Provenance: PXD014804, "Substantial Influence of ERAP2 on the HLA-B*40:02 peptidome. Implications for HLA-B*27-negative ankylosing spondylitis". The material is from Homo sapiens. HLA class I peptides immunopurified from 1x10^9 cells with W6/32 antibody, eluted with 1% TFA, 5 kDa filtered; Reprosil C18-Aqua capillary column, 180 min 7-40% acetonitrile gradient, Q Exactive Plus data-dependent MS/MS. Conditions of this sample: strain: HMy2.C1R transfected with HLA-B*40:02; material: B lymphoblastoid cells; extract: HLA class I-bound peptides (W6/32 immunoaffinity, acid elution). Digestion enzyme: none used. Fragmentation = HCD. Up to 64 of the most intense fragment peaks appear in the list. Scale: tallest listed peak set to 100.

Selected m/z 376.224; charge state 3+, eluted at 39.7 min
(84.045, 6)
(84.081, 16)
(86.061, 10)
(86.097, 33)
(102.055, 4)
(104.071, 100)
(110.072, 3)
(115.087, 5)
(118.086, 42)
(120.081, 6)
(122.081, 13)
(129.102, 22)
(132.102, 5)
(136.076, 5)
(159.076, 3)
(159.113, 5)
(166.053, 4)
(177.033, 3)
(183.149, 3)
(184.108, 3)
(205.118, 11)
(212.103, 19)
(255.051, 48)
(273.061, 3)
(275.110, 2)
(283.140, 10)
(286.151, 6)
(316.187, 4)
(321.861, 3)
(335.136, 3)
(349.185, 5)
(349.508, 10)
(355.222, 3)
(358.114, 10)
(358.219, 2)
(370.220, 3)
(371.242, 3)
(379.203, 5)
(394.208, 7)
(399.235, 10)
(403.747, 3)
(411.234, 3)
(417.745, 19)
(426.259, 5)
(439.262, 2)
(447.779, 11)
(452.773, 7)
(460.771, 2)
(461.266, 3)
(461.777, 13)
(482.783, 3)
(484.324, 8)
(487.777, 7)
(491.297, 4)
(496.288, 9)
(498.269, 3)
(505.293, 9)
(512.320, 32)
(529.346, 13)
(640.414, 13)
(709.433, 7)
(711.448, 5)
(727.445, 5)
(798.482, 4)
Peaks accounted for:
118.09  y1
205.12  y2
286.15  b2
399.24  b3
512.32  b4
640.41  b5
426.26  b7++
461.78  b8++
505.29  b9++
417.75  b7-NH3++
452.77  b8-H2O++
496.29  b9-H2O++
371.24  a3
484.32  a4
370.22  precursor-H2O+++
283.14  internal-PNA
411.23  internal-KPNA
84.05  immonium E-H2O
84.08  immonium K-NH3
86.10  immonium L/I
102.06  immonium E
Best candidate: RELLKPNASV 99%
Elemental formula: C49H87N15O15; Monoisotopic mass: 1125.6506 Da; Backbone bonds with an ion: 7 of 9; Protein: 26S proteasome regulatory subunit 6B (PSMC4, P43686); Location: 121-130; Species: Homo sapiens; Measured neutral mass: 1125.650 Da; Stretches of unproven order: R1-E2, P6-N7